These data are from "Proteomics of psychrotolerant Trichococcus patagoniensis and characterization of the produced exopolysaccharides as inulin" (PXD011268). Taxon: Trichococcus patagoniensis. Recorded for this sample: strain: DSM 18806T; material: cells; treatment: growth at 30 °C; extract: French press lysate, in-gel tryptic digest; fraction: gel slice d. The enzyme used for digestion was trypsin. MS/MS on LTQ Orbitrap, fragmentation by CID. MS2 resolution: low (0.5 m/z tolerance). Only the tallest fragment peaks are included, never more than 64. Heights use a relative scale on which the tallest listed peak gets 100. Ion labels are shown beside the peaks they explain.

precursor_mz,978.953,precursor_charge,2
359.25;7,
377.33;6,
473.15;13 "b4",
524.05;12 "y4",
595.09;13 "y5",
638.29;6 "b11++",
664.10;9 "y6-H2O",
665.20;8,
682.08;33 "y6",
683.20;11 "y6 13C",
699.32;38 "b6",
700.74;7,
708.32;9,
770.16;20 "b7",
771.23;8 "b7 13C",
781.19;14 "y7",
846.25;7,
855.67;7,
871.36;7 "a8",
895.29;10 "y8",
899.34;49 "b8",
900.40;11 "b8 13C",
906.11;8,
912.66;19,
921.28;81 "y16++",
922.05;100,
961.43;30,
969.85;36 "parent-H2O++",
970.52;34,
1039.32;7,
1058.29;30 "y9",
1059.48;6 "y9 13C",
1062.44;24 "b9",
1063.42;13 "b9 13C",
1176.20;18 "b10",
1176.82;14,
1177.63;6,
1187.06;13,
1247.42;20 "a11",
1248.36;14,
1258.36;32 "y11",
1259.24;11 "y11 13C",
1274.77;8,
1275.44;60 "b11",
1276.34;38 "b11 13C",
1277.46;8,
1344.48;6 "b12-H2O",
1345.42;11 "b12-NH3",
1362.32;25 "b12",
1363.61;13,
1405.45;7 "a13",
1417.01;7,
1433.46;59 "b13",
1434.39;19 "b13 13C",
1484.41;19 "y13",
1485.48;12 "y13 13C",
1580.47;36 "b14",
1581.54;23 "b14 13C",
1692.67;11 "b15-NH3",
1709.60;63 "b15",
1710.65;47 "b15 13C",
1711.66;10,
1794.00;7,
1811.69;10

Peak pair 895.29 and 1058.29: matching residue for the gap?
The peaks are 163.00 apart, matching tyrosine (Y) with residue mass 163.06.

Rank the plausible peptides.
1) DRSNPEAEYNVSAFETK 99%